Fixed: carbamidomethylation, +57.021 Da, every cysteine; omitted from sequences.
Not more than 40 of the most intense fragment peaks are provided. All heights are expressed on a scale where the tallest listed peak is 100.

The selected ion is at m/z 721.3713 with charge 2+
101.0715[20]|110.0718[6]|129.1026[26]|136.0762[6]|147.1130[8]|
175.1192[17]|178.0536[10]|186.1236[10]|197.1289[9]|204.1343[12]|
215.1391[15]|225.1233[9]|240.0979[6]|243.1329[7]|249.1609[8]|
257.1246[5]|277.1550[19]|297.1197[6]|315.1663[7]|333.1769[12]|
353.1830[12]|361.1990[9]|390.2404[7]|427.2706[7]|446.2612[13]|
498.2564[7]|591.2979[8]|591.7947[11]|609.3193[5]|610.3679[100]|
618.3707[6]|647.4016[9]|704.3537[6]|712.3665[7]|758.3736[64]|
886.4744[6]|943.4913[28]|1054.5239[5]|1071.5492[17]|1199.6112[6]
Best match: ELQQGKPYHWR (99%)
Modified residues: none; Theoretical neutral mass: 1440.7262 Da; Mass error: +1.3 ppm; Bond coverage: 8 of 10; Order taken from the database: E1-L2, P7-Y8
Fragment matches:
101.0715[20] <imm(Q)>|110.0718[6] <imm(H)>|129.1026[26] <unassigned>|136.0762[6] <imm(Y)>|147.1130[8] <unassigned>|
175.1192[17] <y1+>|178.0536[10] <unassigned>|186.1236[10] <int(GK)>|197.1289[9] <unassigned>|204.1343[12] <unassigned>|
215.1391[15] <a2+>|225.1233[9] <b2-H2O+>|240.0979[6] <unassigned>|243.1329[7] <b2+>|249.1609[8] <unassigned>|
257.1246[5] <int(QQ)>|277.1550[19] <unassigned>|297.1197[6] <unassigned>|315.1663[7] <unassigned>|333.1769[12] <unassigned>|
353.1830[12] <b3-H2O+>|361.1990[9] <y2+>|390.2404[7] <unassigned>|427.2706[7] <unassigned>|446.2612[13] <unassigned>|
498.2564[7] <y3+>|591.2979[8] <unassigned>|591.7947[11] <y9-NH3++>|609.3193[5] <unassigned>|610.3679[100] <unassigned>|
618.3707[6] <unassigned>|647.4016[9] <unassigned>|704.3537[6] <unassigned>|712.3665[7] <precursor-H2O++>|758.3736[64] <y5+>|
886.4744[6] <y6+>|943.4913[28] <y7+>|1054.5239[5] <y8-NH3+>|1071.5492[17] <y8+>|1199.6112[6] <y9+>

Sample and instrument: Sample from Homo sapiens. Experimental condition: material: liver tissue; method: LC-MS/MS, Q Exactive HF. Proteins were proteolysed with trypsin. Fragmentation mode: HCD.